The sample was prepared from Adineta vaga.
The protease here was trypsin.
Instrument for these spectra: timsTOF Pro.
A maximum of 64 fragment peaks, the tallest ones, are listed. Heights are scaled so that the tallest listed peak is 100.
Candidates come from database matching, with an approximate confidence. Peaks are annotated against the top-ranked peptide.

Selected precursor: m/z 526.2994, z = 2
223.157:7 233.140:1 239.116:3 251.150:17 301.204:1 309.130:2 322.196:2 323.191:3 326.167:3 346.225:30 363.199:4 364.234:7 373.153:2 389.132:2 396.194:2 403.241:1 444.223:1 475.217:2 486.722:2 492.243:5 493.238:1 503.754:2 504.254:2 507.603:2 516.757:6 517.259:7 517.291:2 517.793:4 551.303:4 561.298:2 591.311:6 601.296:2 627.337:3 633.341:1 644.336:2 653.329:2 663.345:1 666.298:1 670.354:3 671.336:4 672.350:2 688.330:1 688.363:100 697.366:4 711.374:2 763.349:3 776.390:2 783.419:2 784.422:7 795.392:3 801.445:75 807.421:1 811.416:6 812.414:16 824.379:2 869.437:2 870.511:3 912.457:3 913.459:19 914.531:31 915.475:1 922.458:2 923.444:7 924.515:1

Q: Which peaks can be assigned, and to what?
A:
a2 223.157
b2-H2O 233.140
b2 251.150
b3-H2O 346.225
y3 363.199
b3 364.234
y4-NH3 475.217
y4 492.243
parent-H2O 2+ 517.291
y5 591.311
y6-H2O 670.354
y6-NH3 671.336
y6 688.363
y7-NH3 784.422
y7 801.445
y8 914.531

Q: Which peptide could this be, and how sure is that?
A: HLLPVETSR (prob. 99%)

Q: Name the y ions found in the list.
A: y3, y4, y5, y6, y7 and y8.

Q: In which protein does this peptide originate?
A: Dynein heavy chain, cytoplasmic (EDS130_LOCUS21755, A0A814RNX3, Adineta ricciae), residues 1608 to 1616 (other genes whose proteins hold it: 8).